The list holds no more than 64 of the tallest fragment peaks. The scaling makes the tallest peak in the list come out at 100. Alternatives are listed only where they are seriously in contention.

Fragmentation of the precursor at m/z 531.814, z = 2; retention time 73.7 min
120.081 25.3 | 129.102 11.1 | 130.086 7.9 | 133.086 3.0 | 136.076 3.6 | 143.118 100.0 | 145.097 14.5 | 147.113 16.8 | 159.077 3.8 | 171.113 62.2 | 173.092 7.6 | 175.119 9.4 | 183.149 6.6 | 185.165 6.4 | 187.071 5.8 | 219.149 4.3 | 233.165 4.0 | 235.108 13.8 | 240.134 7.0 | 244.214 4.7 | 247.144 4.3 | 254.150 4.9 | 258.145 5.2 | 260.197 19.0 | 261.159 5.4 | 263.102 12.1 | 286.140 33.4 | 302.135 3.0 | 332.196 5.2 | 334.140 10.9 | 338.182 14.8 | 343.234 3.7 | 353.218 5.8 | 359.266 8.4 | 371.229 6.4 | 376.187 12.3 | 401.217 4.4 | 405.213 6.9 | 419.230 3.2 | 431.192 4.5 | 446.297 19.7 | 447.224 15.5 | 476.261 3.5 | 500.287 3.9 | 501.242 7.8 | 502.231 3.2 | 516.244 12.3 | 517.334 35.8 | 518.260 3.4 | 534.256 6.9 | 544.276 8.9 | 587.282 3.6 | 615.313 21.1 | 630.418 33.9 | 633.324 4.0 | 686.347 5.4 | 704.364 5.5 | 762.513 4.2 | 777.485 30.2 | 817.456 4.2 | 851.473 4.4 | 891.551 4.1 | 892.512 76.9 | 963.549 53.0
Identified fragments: [(147.113, "y1"), (260.197, "y2"), (359.266, "y3"), (446.297, "y4"), (517.334, "y5"), (630.418, "y6"), (777.485, "y7"), (892.512, "y8"), (963.549, "y9"), (171.113, "b2"), (286.140, "b3"), (704.364, "b7"), (129.102, "y1-H2O"), (130.086, "y1-NH3"), (686.347, "b7-H2O"), (143.118, "a2"), (258.145, "a3"), (159.077, "internal-AS"), (187.071, "internal-AD"), (233.165, "internal-FL-CO"), (235.108, "internal-DF-CO"), (261.159, "internal-FL"), (263.102, "internal-DF"), (332.196, "internal-FLA"), (334.140, "internal-ADF"), (371.229, "internal-LASV"), (376.187, "internal-DFL"), (419.230, "internal-FLAS"), (447.224, "internal-ADFL"), (120.081, "F immonium")]
Ranked matches:
1. VADFLASVIK (prob. 99%)
Modified residues: none | Elemental formula: C50H83N11O14 | Calculated monoisotopic mass: 1061.6121 Da | Bonds covered: 9 of 9 | Source protein: Zn-dependent peptidase, putative (EHI_124430, C4LZH9) | Measured neutral mass: 1061.613 Da

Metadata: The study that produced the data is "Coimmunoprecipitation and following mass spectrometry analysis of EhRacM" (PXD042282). This one is from Entamoeba histolytica HM-1:IMSS. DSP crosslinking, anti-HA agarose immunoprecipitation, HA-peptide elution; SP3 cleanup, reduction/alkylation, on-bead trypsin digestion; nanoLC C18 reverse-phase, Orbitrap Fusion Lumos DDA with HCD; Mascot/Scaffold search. Conditions of this sample: strain: HM-1:IMSS; material: trophozoites; genotype: HA-EhRacM overexpression; treatment: DSP crosslinking; medium: BIS medium; extract: anti-HA co-immunoprecipitation eluate. Protease used: trypsin. Acquisition instrument: Orbitrap Fusion Lumos.